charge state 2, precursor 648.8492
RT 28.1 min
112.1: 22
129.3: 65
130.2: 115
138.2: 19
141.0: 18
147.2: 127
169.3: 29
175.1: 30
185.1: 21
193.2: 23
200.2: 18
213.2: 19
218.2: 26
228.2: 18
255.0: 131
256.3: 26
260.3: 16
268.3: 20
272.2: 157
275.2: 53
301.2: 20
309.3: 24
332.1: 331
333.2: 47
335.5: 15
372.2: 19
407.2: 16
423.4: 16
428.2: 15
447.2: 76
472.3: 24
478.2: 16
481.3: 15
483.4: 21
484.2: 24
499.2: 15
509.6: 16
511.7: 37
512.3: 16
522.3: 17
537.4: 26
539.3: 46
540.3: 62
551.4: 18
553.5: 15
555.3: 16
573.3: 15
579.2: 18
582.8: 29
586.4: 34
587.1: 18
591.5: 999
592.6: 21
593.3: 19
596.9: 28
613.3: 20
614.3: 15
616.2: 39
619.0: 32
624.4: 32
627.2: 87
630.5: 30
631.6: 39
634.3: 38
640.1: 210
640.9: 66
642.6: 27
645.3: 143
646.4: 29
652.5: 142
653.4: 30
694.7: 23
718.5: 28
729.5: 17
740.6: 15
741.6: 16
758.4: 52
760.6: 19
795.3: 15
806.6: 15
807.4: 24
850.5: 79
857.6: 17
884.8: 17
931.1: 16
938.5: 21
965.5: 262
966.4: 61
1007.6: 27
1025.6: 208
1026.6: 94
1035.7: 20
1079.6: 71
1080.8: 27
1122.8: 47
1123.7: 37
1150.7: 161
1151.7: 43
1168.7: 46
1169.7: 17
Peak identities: 147.2 is y1; 218.2 is y2; 275.2 is y3; 332.1 is y4; 447.2 is y5; 645.3 is y7; 758.4 is y8; 1025.6 is y11; 591.5 is y12²⁺; 272.2 is b2; 539.3 is b5; 652.5 is b6; 850.5 is b8; 965.5 is b9; 1079.6 is b11; 1150.7 is b12; 130.2 is y1-NH3; 1007.6 is y11-H2O; 255.0 is b2-NH3; 634.3 is b6-H2O; 624.4 is a6; 640.1 is parent-H2O²⁺; 646.4 is y7 M+1; 653.4 is b6 M+1; 966.4 is b9 M+1; 1026.6 is y11 M+1; 1151.7 is b12 M+1
Putative peptide: DRPAVLPTDGGAK, high, 99%
Formula: C55H93N17O19
Theoretical neutral mass: 1295.6834 Da
Precursor error: +0.4 ppm
Backbone bonds with an ion: 9 of 12
Measured neutral mass: 1295.684 Da

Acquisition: The specimen is from Methylorubrum extorquens PA1. Conditions of this sample: strain: PA1; material: bacterial cells. Digestion protease: trypsin. The fragmentation method was HCD, and the measurements were made on Orbitrap Fusion. Fragment m/z values are accurate only to about 0.5.